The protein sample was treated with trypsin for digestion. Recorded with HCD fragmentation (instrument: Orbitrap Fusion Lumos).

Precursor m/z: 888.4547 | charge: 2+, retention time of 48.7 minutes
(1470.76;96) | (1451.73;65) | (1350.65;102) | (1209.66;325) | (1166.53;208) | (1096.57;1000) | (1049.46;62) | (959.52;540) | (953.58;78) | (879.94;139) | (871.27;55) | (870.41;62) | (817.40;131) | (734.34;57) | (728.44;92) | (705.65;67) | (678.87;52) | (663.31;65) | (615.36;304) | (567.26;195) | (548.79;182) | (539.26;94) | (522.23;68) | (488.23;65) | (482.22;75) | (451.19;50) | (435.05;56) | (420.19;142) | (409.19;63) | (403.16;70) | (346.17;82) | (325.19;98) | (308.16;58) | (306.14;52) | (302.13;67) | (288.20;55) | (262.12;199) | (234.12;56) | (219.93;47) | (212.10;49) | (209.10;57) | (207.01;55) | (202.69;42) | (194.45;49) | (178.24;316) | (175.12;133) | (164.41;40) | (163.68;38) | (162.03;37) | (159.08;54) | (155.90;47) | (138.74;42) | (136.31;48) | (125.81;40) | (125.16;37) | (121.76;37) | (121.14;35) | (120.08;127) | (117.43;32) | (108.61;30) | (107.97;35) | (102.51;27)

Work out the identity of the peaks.
175.12 → y1 +R
288.20 → y2 +L
615.36 → y5 +PVM
728.44 → y6 +I
959.52 → y8 +AC[+57.0215]
1096.57 → y9 +H
548.79 → y9^2+
1209.66 → y10 +I
678.87 → y11^2+ +F
1470.76 → y12 +N
159.08 → b2 +SA
306.14 → b3 +F
420.19 → b4 +N
567.26 → b5 +F
817.40 → b7 +IH
403.16 → b4-17
663.31 → b6-17
539.26 → a5
879.94 → prec-17^2+
209.10 → HA internal
234.12 → FN-28 internal
262.12 → FN internal
409.19 → FNF internal
482.22 → IHAC[+57.0215] internal
120.08 → imm. F

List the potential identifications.
SAFNFIHAC[+57.0215]IPVMLR 0.99

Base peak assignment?
Peak at m/z 1096.57, assigned y9: the last 9 residues (HACIPVMLR), charge 1+.

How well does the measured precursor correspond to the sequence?
-3.5 ppm, based on a calculated m/z of 888.4578.

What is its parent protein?
3-oxoacyl-[acyl-carrier-protein] reductase (fabG, A0A0H5BA35), residues 118 to 132.

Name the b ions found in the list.
b2, b3, b4, b5 and b7.